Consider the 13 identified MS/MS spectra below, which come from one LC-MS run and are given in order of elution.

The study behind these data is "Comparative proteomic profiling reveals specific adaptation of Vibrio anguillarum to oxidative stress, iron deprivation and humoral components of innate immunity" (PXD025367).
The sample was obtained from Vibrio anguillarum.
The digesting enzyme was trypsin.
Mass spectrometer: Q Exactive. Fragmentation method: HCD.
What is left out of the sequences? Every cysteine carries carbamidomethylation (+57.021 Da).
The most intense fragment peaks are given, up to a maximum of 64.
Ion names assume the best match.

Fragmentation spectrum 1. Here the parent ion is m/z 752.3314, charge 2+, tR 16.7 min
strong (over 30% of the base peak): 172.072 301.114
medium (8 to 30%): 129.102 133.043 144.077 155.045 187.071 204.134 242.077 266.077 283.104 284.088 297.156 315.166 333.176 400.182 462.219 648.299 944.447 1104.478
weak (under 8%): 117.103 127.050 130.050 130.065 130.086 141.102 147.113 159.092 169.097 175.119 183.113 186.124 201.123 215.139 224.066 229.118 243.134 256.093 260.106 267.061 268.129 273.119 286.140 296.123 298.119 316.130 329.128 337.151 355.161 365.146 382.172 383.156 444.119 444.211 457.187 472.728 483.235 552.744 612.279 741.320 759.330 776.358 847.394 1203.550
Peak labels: 147.113 -> y1 +K, 204.134 -> y2 +G, 333.176 -> y3 +E, 462.219 -> y4 +E, 648.299 -> y5 +W, 776.358 -> y6 +Q, 847.394 -> y7 +A, 944.447 -> y8 +P, 472.728 -> y8²⁺, 1104.478 -> y9 +C, 552.744 -> y9²⁺, 1203.550 -> y10 +V, 172.072 -> b2 +NG, 301.114 -> b3 +E, 400.182 -> b4 +V, 129.102 -> y1-H2O, 130.086 -> y1-NH3, 186.124 -> y2-H2O, 315.166 -> y3-H2O, 444.211 -> y4-H2O, 759.330 -> y6-NH3, 155.045 -> b2-NH3, 283.104 -> b3-H2O, 284.088 -> b3-NH3, 382.172 -> b4-H2O, 383.156 -> b4-NH3, 144.077 -> a2, 273.119 -> a3, 141.102 -> internal PA-CO, 169.097 -> internal PA, 187.071 -> internal GE, 201.123 -> internal EV-CO, 229.118 -> internal EV, 260.106 -> internal VC, 268.129 -> internal GEV-H2O, 286.140 -> internal GEV, 297.156 -> internal PAQ, 298.119 -> internal WE-H2O, 316.130 -> internal WE, 329.128 -> internal CPA, 457.187 -> internal CPAQ, 483.235 -> internal PAQW, 612.279 -> internal PAQWE, 741.320 -> internal PAQWEE, 133.043 -> immonium C(cam), 159.092 -> immonium W
ID: NGEVCPAQWEEGK (prob. 99%)

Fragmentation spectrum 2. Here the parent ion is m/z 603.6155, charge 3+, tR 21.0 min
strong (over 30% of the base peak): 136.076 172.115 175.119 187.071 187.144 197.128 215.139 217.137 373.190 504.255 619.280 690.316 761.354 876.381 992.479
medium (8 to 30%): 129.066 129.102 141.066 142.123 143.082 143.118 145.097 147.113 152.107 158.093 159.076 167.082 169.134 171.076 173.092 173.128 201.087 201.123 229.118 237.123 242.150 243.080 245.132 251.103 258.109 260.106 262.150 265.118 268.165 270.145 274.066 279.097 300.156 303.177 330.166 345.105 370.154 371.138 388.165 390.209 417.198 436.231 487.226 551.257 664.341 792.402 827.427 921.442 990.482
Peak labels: 175.119 -> y1 +R, 303.177 -> y3 +GA, 390.209 -> y4 +S, 504.255 -> y5 +N, 619.280 -> y6 +D, 690.316 -> y7 +A, 761.354 -> y8 +A, 876.381 -> y9 +D, 245.132 -> b2 +MI, 373.190 -> b3 +Q, 158.093 -> y1-NH3, 487.226 -> y5-NH3, 217.137 -> a2, 129.066 -> internal GA, 143.082 -> internal AA, 159.076 -> internal DA-CO, 187.071 -> internal DA, 187.144 -> internal TL-CO, 197.128 -> internal TL-H2O, 201.123 -> internal LD-CO, 215.139 -> internal TL, 229.118 -> internal LD, 242.150 -> internal IQ, 258.109 -> internal DAA, 260.106 -> internal QM, 300.156 -> internal LDA, 330.166 -> internal TLD, 388.165 -> internal QMQ, 417.198 -> internal STLD
ID: MIQMQSTLDAADNSGAR (prob. 99%)

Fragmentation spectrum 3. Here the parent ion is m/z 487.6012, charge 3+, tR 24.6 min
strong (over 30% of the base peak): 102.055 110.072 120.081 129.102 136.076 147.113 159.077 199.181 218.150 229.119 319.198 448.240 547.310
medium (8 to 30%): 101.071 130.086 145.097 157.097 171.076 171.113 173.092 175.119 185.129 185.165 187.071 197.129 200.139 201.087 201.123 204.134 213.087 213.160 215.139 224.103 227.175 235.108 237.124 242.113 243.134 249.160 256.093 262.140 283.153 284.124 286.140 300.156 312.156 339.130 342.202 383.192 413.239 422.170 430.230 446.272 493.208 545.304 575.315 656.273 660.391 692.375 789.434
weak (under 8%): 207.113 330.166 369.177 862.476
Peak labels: 147.113 -> y1 +K, 218.150 -> y2 +A, 319.198 -> y3 +T, 448.240 -> y4 +E, 547.310 -> y5 +V, 660.391 -> y6 +I, 789.434 -> y7 +E, 227.175 -> b2 +LI, 342.202 -> b3 +D, 413.239 -> b4 +A, 129.102 -> y1-H2O, 130.086 -> y1-NH3, 200.139 -> y2-H2O, 201.123 -> y2-NH3, 430.230 -> y4-H2O, 199.181 -> a2, 300.156 -> internal IDA, 312.156 -> internal VET-H2O, 330.166 -> internal VET, 102.055 -> immonium E
ID: LIDASTAEIVETAK (prob. 99%)

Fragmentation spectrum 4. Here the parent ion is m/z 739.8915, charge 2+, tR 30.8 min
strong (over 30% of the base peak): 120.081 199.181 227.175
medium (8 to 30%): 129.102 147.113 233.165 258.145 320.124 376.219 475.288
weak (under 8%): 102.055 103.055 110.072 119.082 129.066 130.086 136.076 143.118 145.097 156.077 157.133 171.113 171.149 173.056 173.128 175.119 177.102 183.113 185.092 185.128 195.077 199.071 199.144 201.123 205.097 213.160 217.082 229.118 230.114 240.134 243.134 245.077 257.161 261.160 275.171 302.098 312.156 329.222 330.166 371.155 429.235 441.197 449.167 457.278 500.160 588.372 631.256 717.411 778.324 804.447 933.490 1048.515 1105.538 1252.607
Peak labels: 147.113 -> y1 +K, 275.171 -> y2 +Q, 376.219 -> y3 +T, 475.288 -> y4 +V, 588.372 -> y5 +I, 717.411 -> y6 +E, 804.447 -> y7 +S, 933.490 -> y8 +E, 1048.515 -> y9 +D, 1105.538 -> y10 +G, 1252.607 -> y11 +F, 227.175 -> b2 +LL, 129.102 -> y1-H2O, 130.086 -> y1-NH3, 257.161 -> y2-H2O, 258.145 -> y2-NH3, 457.278 -> y4-H2O, 199.181 -> a2, 173.056 -> internal GD, 173.128 -> internal VT-CO, 177.102 -> internal FG-CO, 183.113 -> internal VT-H2O, 199.071 -> internal ES-H2O, 201.123 -> internal VT, 205.097 -> internal FG, 213.160 -> internal IV, 217.082 -> internal ES, 230.114 -> internal TQ, 233.165 -> internal LF-CO, 243.134 -> internal EI, 245.077 -> internal DE, 261.160 -> internal LF, 302.098 -> internal GDE, 312.156 -> internal SEI-H2O, 320.124 -> internal FGD, 330.166 -> internal SEI, 429.235 -> internal SEIV, 449.167 -> internal FGDE, 102.055 -> immonium E, 120.081 -> immonium F
ID: LLFGDESEIVTQK (prob. 99%)

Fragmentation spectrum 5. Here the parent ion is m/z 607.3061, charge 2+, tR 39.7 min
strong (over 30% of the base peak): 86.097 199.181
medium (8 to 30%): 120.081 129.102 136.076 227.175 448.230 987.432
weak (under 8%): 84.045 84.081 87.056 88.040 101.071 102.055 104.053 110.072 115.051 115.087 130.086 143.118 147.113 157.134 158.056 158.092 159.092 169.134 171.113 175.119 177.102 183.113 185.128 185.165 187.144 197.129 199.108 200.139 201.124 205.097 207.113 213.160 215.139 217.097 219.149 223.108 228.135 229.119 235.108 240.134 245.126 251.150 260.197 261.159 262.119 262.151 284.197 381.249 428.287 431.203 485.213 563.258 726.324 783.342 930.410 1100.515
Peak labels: 175.119 -> y1 +R, 262.151 -> y2 +S, 448.230 -> y3 +W, 563.258 -> y4 +D, 726.324 -> y5 +Y, 783.342 -> y6 +G, 930.410 -> y7 +F, 987.432 -> y8 +G, 1100.515 -> y9 +L, 227.175 -> b2 +LL, 284.197 -> b3 +G, 158.092 -> y1-NH3, 245.126 -> y2-NH3, 431.203 -> y3-NH3, 485.213 -> y8-H2O²⁺, 199.181 -> a2, 143.118 -> internal LG-CO, 171.113 -> internal LG, 177.102 -> internal GF-CO, 205.097 -> internal GF, 262.119 -> internal GFG, 86.097 -> immonium L/I, 88.040 -> immonium D, 120.081 -> immonium F, 136.076 -> immonium Y, 159.092 -> immonium W
ID: LLGFGYDWSR (prob. 99%)

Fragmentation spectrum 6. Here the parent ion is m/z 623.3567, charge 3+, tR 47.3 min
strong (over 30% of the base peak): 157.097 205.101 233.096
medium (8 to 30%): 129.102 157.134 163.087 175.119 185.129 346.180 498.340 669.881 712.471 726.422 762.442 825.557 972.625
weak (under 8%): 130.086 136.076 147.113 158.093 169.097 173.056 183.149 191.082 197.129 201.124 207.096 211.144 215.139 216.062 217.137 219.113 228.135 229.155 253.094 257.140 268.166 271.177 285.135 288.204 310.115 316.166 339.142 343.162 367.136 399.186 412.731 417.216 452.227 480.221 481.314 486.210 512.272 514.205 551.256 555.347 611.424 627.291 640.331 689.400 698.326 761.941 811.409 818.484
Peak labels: 175.119 -> y1 +R, 288.204 -> y2 +L, 498.340 -> y4 +PI, 611.424 -> y5 +L, 712.471 -> y6 +T, 825.557 -> y7 +I, 972.625 -> y8 +F, 555.347 -> y9²⁺ +H, 669.881 -> y12²⁺ +GGD, 726.422 -> y13²⁺ +L, 761.941 -> y14²⁺ +A, 818.484 -> y15²⁺ +L, 233.096 -> b2 +TM, 346.180 -> b3 +L, 417.216 -> b4 +A, 158.093 -> y1-NH3, 271.177 -> y2-NH3, 481.314 -> y4-NH3, 205.101 -> a2, 157.134 -> internal LA-CO, 173.056 -> internal GD, 183.149 -> internal LP-CO, 185.129 -> internal LA, 197.129 -> internal IT-H2O, 211.144 -> internal LP, 215.139 -> internal IT, 228.135 -> internal LGG, 253.094 -> internal DH, 257.140 -> internal HF-CO, 285.135 -> internal HF, 310.115 -> internal GDH, 343.162 -> internal LGGD, 367.136 -> internal GGDH, 762.442 -> y14²⁺ 13C
ID: TMLALGGDHFITLPILR (prob. 99%)

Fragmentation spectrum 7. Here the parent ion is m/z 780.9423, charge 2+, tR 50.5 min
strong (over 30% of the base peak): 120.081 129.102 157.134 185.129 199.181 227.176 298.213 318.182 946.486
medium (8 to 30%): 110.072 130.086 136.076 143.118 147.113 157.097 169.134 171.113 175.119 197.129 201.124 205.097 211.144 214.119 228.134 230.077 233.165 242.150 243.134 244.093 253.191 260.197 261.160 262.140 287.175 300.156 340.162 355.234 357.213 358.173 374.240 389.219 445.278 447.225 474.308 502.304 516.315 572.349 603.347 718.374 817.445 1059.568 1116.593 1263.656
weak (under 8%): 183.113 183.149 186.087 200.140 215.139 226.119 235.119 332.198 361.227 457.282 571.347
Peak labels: 147.113 -> y1 +K, 260.197 -> y2 +L, 374.240 -> y3 +N, 516.315 -> y5 +AA, 603.347 -> y6 +S, 718.374 -> y7 +D, 817.445 -> y8 +V, 946.486 -> y9 +E, 1059.568 -> y10 +I, 1263.656 -> y12 +FG, 185.129 -> b2 +LA, 298.213 -> b3 +I, 445.278 -> b4 +F, 502.304 -> b5 +G, 1116.593 -> b11, 129.102 -> y1-H2O, 130.086 -> y1-NH3, 357.213 -> y3-NH3, 157.134 -> a2, 474.308 -> a5, 143.118 -> internal GI-CO, 171.113 -> internal GI, 186.087 -> internal AN, 200.140 -> internal NL-CO, 205.097 -> internal FG, 215.139 -> internal IE-CO, 228.134 -> internal NL, 233.165 -> internal IF-CO, 243.134 -> internal IE, 261.160 -> internal IF, 300.156 -> internal GIE, 318.182 -> internal IFG, 332.198 -> internal AIF, 389.219 -> internal AIFG, 447.225 -> internal FGIE, 120.081 -> immonium F
ID: LAIFGIEVDSAANLK (prob. 90%)

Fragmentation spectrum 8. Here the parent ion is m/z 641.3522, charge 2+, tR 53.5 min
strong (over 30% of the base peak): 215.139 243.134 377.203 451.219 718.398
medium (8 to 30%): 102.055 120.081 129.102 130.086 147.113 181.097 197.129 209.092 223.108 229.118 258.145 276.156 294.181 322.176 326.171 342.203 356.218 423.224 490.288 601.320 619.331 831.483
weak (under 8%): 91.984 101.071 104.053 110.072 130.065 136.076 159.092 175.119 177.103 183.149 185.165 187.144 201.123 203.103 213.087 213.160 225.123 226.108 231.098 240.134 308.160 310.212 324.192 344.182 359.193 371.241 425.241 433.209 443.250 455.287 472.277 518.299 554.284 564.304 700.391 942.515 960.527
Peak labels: 147.113 -> y1 +K, 276.156 -> y2 +E, 377.203 -> y3 +T, 490.288 -> y4 +L, 619.331 -> y5 +E, 718.398 -> y6 +V, 831.483 -> y7 +L, 960.527 -> y8 +E, 209.092 -> b2 +(-17.03)-QP, 322.176 -> b3 +L, 451.219 -> b4 +E, 564.304 -> b5 +L, 129.102 -> y1-H2O, 130.086 -> y1-NH3, 258.145 -> y2-H2O, 359.193 -> y3-H2O, 472.277 -> y4-H2O, 601.320 -> y5-H2O, 700.391 -> y6-H2O, 942.515 -> y8-H2O, 433.209 -> b4-H2O, 181.097 -> a2, 294.181 -> a3, 423.224 -> a4, 185.165 -> internal LV-CO, 187.144 -> internal LT-CO, 197.129 -> internal LT-H2O, 201.123 -> internal VE-CO, 203.103 -> internal TE-CO, 213.087 -> internal TE-H2O, 213.160 -> internal LV, 215.139 -> internal LT, 225.123 -> internal LE-H2O, 229.118 -> internal VE, 231.098 -> internal TE, 243.134 -> internal LE, 324.192 -> internal ELV-H2O, 326.171 -> internal ELT-H2O, 342.203 -> internal ELV, 344.182 -> internal ELT, 356.218 -> internal LEL, 443.250 -> internal VELT, 455.287 -> internal LELV, 101.071 -> immonium Q, 102.055 -> immonium E
ID: (-17.03)-QPLELVELTEK (prob. 99%)

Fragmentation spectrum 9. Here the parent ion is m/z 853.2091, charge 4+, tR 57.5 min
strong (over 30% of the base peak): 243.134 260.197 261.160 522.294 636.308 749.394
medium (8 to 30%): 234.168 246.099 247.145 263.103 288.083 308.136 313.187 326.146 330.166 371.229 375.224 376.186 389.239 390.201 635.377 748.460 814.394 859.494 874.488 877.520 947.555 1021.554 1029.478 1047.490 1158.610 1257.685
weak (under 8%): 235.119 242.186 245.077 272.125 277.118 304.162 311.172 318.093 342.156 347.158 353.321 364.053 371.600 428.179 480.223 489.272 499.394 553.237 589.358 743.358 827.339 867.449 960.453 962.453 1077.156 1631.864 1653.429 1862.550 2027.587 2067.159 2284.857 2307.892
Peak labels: 260.197 -> y2 +LK, 375.224 -> y3 +D, 522.294 -> y4 +F, 635.377 -> y5 +I, 748.460 -> y6 +L, 947.555 -> y8 +AQ, 326.146 -> b3 +HST, 480.223 -> b5 +PG, 636.308 -> b7 +VG, 749.394 -> b8 +L, 242.186 -> y2-H2O, 859.494 -> y7-NH3, 308.136 -> b3-H2O, 311.172 -> internal PGVG, 313.187 -> internal LAQ, 330.166 -> internal SIE, 371.229 -> internal GLIS, 376.186 -> internal IFD, 489.272 -> internal LIFD
ID: HSTPGVGLISPPPHHDIYSIEDLAQLIFDLK (prob. 90%)
Likely co-fragmented peptide: IFETNHAFSIESDDGVELFVHFGIDTVELK (4+, m/z 852.92): 261.160 -> b2, 389.239 -> y3, 390.201 -> b3, 589.358 -> y5, 874.488 -> y8, 960.453 -> b8, 1021.554 -> y9, 1047.490 -> b9, 1158.610 -> y10, 1257.685 -> y11

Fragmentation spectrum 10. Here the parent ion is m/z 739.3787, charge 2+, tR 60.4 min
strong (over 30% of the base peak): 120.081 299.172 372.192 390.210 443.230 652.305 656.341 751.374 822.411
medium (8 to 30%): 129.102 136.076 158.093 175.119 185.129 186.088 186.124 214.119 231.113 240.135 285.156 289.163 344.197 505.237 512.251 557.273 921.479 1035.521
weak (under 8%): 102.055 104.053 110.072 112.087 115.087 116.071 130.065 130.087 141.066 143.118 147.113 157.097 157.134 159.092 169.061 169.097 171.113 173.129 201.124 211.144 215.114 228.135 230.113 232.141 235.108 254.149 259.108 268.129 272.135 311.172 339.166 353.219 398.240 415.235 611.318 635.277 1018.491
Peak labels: 175.119 -> y1 +R, 232.141 -> y2 +G, 289.163 -> y3 +G, 390.210 -> y4 +T, 505.237 -> y5 +D, 652.305 -> y6 +F, 751.374 -> y7 +V, 822.411 -> y8 +A, 921.479 -> y9 +V, 1035.521 -> y10 +N, 259.108 -> b2 +(-17.03)-QF, 372.192 -> b3 +L, 443.230 -> b4 +A, 557.273 -> b5 +N, 656.341 -> b6 +V, 158.093 -> y1-NH3, 215.114 -> y2-NH3, 272.135 -> y3-NH3, 635.277 -> y6-NH3, 1018.491 -> y10-NH3, 231.113 -> a2, 344.197 -> a3, 415.235 -> a4, 143.118 -> internal VA-CO, 157.134 -> internal LA-CO, 171.113 -> internal VA, 185.129 -> internal LA, 186.088 -> internal AN, 186.124 -> internal NV-CO, 214.119 -> internal NV, 285.156 -> internal ANV, 299.172 -> internal LAN, 398.240 -> internal LANV, 112.087 -> immonium R-NH3, 120.081 -> immonium F
ID: (-17.03)-QFLANVAVFDTGGR (prob. 99%)

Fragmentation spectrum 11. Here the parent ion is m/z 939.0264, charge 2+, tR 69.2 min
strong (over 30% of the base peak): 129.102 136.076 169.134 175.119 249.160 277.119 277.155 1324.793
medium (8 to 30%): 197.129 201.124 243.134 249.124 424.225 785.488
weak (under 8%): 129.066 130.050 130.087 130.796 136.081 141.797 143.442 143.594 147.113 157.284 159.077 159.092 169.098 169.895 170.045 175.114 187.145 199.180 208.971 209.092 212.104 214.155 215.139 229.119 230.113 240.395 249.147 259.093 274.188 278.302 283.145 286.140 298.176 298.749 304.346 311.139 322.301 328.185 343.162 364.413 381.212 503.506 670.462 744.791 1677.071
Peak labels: 175.119 -> y1 +R, 274.188 -> y2 +V, 670.462 -> y6, 785.488 -> y7 +D, 1324.793 -> y12, 277.155 -> b2 +LY, 424.225 -> b3 +F, 249.160 -> a2, 169.134 -> internal PV-CO, 187.145 -> internal TL-CO, 197.129 -> internal PV, 201.124 -> internal VT, 215.139 -> internal TL, 243.134 -> internal LE, 249.124 -> internal FE-CO, 277.119 -> internal FE, 283.145 -> internal YF-CO, 298.176 -> internal PVT, 311.139 -> internal YF, 328.185 -> internal DVL, 136.076 -> immonium Y
ID: LYFEPVTLEDVLAIVR (prob. 90%)

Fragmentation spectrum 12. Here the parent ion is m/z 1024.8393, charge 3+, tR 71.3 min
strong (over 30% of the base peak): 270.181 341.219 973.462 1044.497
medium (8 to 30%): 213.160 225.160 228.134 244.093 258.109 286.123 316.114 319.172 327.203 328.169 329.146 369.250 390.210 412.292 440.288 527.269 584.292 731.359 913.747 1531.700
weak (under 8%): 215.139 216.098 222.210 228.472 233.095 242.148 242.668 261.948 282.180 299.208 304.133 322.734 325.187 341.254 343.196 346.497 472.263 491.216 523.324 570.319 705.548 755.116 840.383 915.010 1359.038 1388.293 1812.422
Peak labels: 319.172 -> y3 +GSR, 390.210 -> y4 +A, 527.269 -> y5 +H, 584.292 -> y6 +G, 731.359 -> y7 +F, 973.462 -> y10 +GNA, 1044.497 -> y11 +A, 1531.700 -> y15, 270.181 -> b3 +GVI, 369.250 -> b4 +V, 440.288 -> b5 +A, 341.254 -> a4, 412.292 -> a5, 213.160 -> internal VI, 215.139 -> internal TL, 216.098 -> internal AGS, 233.095 -> internal MT, 242.148 -> internal LQ, 244.093 -> internal QD, 258.109 -> internal QE, 286.123 -> internal AMT-H2O, 304.133 -> internal AMT, 316.114 -> internal AED, 325.187 -> internal TLQ-H2O, 329.146 -> internal QEA, 343.196 -> internal TLQ
ID: GVIVAMTLQEAEDAIQDMLAGNAFGHAGSR (prob. 90%)

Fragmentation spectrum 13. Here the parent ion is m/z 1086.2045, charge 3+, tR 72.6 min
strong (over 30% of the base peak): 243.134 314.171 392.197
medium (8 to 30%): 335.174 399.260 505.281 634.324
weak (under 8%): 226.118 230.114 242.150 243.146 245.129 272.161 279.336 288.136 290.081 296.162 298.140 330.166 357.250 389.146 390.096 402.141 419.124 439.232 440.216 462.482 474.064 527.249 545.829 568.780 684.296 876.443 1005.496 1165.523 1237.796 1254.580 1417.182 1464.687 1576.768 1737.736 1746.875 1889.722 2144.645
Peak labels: 335.174 -> y3 +MGK, 392.197 -> y4 +G, 505.281 -> y5 +I, 634.324 -> y6 +E, 876.443 -> y8 +EL, 1005.496 -> y9 +E, 1165.523 -> y10 +C, 1576.768 -> y14, 1746.875 -> y16 +AV, 243.134 -> b2 +LE, 314.171 -> b3 +A, 296.162 -> b3-H2O, 272.161 -> internal ALS, 288.136 -> internal WT, 290.081 -> internal CE, 389.146 -> internal SDW, 419.124 -> internal CEE
ID: LEALSDWTTENLHAVIAQVCEELEIGMGK (prob. 90%)